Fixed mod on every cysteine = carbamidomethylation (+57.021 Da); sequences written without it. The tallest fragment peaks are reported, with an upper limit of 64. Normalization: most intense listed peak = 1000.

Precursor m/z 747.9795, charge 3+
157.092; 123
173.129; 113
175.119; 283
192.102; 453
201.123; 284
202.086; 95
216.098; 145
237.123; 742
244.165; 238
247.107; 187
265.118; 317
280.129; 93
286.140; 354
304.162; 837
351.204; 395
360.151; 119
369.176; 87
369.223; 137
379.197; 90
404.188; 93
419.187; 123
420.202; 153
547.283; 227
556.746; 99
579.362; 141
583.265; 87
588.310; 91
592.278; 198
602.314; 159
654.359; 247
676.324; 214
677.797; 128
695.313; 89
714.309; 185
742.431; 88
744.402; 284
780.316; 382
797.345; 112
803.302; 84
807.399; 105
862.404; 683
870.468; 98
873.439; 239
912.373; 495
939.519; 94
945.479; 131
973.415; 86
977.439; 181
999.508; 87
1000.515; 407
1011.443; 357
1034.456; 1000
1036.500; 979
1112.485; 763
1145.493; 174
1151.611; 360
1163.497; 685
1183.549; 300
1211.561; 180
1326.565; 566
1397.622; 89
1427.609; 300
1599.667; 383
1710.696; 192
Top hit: YTYSQGDTYEGDWEKDER (0.99)
Error: +1.4 ppm | Bonds covered: 13 of 17 | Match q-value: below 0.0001 | Precursor neutral mass: 2240.917 Da
Matched peaks:
ion	m/z
y8	1034.456
y2	304.162
a2	237.123
y9	1163.497
y6	862.404
y10	1326.565
b15 2+	912.373
y13	1599.667
b2	265.118
y11	1427.609
y1	175.119
y4	547.283
y5	676.324
y14-NH3	1710.696
b2-H2O	247.107
y11 2+	714.309
y7	977.439
y9-H2O	1145.493
internal SQ	216.098
y3	419.187

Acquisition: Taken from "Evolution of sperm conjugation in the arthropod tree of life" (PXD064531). Sample conditions: organism: Cuerna striata; material: spermatostyles (pooled from several males); extract: SDS-PAGE gel slice, in-gel tryptic digest; fraction: gel slice 2. Peptides were generated by digestion with trypsin. Instrument of acquisition: Orbitrap Fusion Lumos.